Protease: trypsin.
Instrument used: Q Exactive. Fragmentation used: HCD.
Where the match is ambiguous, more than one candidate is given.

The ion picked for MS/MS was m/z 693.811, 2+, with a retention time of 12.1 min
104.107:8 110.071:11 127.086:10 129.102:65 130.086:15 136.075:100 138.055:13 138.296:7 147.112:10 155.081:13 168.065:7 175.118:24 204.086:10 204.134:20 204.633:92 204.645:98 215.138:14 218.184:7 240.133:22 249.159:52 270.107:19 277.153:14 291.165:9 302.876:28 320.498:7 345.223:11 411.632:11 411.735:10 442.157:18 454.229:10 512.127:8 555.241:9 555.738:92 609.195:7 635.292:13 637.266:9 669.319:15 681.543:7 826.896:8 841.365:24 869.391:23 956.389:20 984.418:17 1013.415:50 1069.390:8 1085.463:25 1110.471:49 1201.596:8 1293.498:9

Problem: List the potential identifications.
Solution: IYPGDGDTNYSGK
Assignment confidence: 99%

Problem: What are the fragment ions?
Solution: 127.086: PG-CO internal | 129.102: y1-H2O | 130.086: y1-NH3 | 136.075: imm Y | 147.112: y1 | 155.081: PG internal | 204.134: y2 | 249.159: a2 | 270.107: PGD internal | 277.153: b2 | 291.165: y3 | 442.157: PGDGD internal | 454.229: y4 | 555.738: y11^2+ | 637.266: y12^2+ | 669.319: y6 | 841.365: y8 | 956.389: y9 | 1013.415: y10 | 1110.471: y11

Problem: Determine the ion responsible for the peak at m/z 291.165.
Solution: The ion observed at m/z 291.165 is y3. It represents the last 3 residues (SGK), charge 1+.

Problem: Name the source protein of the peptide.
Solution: MAb 6H10 heavy chain (VH-CH1, A0A0U5BRI3), residues 70 to 82.